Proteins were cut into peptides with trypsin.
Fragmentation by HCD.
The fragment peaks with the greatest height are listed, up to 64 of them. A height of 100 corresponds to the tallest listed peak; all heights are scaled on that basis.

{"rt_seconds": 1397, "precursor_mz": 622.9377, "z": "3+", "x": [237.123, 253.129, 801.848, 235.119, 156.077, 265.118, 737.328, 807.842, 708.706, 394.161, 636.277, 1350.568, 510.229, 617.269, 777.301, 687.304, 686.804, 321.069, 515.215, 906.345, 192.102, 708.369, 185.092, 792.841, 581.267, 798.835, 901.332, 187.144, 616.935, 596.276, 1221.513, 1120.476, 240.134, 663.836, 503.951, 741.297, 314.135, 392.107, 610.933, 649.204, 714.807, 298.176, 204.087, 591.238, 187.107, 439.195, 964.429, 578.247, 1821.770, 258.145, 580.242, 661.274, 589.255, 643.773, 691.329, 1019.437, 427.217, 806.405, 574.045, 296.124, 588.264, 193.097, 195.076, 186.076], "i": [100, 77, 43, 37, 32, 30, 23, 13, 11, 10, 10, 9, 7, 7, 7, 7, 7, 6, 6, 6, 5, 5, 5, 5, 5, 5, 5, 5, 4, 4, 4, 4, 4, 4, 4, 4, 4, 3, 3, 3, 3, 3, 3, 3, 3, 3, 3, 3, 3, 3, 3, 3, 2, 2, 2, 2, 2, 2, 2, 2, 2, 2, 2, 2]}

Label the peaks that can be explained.
156.077	y1
253.129	y2
439.195	y4
510.229	y5
581.267	y6
741.297	y7
901.332	y8
515.215	y9(2+)
636.277	y11(2+)
686.804	y12(2+)
737.328	y13(2+)
801.848	y14(2+)
589.255	y15(3+)
265.118	b2
394.161	b3
643.773	b10(2+)
714.807	b12(2+)
807.842	b14(2+)
235.119	y2-H2O
792.841	y14-H2O(2+)
578.247	b5-H2O
691.329	b6-H2O
798.835	b14-H2O(2+)
237.123	a2
616.935	prec-H2O(3+)
617.269	prec-NH3(3+)
240.134	internal EK-H2O
258.145	internal EK
321.069	internal C(+57.02)C(+57.02)
392.107	internal C(+57.02)C(+57.02)A
687.304	y12(2+)+i

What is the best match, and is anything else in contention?
1) TYETTLEKC(+57.02)C(+57.02)AAADPH 99%